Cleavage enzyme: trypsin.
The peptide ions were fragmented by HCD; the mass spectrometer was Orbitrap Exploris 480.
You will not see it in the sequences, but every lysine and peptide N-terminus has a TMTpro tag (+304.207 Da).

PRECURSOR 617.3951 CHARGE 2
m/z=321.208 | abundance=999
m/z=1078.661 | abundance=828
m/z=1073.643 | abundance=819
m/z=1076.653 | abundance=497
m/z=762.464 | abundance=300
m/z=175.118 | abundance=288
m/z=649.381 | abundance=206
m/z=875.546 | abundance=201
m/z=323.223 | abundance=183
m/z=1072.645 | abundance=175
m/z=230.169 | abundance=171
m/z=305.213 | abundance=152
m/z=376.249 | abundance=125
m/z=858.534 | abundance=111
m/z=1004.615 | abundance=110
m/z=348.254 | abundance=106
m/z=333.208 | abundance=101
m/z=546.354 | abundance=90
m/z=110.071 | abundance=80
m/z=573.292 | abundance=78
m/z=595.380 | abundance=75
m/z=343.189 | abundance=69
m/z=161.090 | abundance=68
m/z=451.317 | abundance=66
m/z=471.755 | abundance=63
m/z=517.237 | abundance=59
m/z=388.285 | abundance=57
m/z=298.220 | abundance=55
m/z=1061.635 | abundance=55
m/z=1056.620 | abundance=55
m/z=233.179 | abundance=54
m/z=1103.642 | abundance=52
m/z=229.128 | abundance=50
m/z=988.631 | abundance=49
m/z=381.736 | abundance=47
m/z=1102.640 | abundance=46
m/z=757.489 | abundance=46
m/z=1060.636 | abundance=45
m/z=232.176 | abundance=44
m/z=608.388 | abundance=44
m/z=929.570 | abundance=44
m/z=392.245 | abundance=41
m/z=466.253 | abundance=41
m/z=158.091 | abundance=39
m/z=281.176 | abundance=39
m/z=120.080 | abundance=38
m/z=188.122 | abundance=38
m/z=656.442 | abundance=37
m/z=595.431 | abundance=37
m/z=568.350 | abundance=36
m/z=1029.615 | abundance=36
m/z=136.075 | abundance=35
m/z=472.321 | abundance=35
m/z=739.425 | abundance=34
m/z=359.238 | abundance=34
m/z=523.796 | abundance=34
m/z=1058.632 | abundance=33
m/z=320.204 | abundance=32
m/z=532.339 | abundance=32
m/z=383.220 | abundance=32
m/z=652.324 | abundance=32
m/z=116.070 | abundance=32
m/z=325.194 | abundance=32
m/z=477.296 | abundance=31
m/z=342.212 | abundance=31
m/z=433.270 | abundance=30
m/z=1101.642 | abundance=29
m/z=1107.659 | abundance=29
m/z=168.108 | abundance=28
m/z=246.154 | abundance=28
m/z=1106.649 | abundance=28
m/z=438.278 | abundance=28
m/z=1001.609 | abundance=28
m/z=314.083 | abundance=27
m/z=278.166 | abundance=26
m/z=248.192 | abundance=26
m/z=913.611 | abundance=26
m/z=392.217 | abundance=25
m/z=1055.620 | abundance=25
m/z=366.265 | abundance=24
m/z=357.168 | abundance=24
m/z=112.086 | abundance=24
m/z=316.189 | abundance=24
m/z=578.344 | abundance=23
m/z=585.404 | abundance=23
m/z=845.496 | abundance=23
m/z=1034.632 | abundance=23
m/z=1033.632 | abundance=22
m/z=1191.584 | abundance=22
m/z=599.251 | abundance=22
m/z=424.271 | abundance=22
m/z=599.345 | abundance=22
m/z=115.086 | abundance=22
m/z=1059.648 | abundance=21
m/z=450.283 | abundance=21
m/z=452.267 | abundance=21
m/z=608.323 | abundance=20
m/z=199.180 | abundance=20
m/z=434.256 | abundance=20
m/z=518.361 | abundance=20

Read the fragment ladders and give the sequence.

The precursor at m/z 617.3951 with charge 2+ has a neutral mass of 1232.776 Da.

Start at 19.018 (water plus a proton) and follow the y series from the C-terminus:
y1 175.118: +156.100 = R
y2 246.154: +71.036 = A
y3 359.238: +113.084 = L/I
y4 472.321: +113.083 = L/I
y5 585.404: +113.083 = L/I
y6 656.442: +71.038 = A
y7 757.489: +101.047 = T
y8 858.534: +101.045 = T
The whole peptide (MH+) lies 375.25 above the last y ion, matching A with the terminal +304.21

b series, reading in from the N-terminus, initial value a proton (1.007):
b1 376.249: +375.242 = A with the terminal +304.21
b2 477.296: +101.047 = T
b3 578.344: +101.048 = T
b4 649.381: +71.037 = A
b5 762.464: +113.083 = L/I
b6 875.546: +113.082 = L/I
b7 988.631: +113.085 = L/I
From the last b ion to the whole peptide (MH+ - H2O): 227.14 = a mass that would fit A + R, or L/I + N, or Q + V

We match the spectrum to ATTAILIAR, calculated mass 1232.778 Da. The steps do not tell L from I, so the letters chosen there are not shown by the ladders.

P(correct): 99%
What each peak is: 762.46 = b5, 175.12 = y1, 649.38 = b4, 875.55 = b6, 305.21 = tag ion, 376.25 = b1, 858.53 = y8, 348.25 = a1, 229.13 = y2-NH3, 988.63 = b7, 757.49 = y7, 608.39 = precursor-H2O^2+, 158.09 = y1-NH3, 656.44 = y6, 472.32 = y4, 359.24 = y3, 477.30 = b2, 342.21 = y3-NH3, 246.15 = y2, 112.09 = imm. R-NH3, 578.34 = b3, 585.40 = y5